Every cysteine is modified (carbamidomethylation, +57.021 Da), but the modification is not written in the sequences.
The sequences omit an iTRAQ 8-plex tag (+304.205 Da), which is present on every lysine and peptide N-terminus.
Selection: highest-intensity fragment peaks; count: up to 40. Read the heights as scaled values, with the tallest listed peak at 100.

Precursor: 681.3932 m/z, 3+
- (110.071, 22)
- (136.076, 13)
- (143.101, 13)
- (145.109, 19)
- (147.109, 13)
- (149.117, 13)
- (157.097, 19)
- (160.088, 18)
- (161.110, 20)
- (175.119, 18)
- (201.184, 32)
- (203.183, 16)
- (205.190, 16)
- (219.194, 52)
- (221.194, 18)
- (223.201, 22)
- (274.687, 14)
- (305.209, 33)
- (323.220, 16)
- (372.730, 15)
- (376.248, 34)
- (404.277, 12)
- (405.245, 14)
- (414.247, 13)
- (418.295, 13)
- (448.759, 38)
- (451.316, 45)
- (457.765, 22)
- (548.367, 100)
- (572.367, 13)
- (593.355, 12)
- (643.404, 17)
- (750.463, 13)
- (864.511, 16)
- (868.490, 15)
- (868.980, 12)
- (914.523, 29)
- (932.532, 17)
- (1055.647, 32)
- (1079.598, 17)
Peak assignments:
ion	m/z
y1	451.316
y2	548.367
y2(2+)	274.687
y4	750.463
y5	864.511
b1	376.248
b3	572.367
b4	643.404
b7	932.532
b8	1079.598
b7-H2O	914.523
tag ion	305.209
Likeliest peptide: APVATTSFVNTTPK [confident, 99%]
Modifications: only the fixed ones
Share of listed intensity explained: 39%
Protein match: valine--tRNA ligase (PTTT1_LOCUS4101, A0A8J9X160)
Protein positions: 20-33

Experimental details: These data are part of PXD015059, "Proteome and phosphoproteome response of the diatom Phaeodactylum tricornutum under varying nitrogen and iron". The sample was obtained from Phaeodactylum tricornutum. Sample details: material: cells. Proteolysis was carried out with trypsin. Acquisition instrument: LTQ Orbitrap Velos.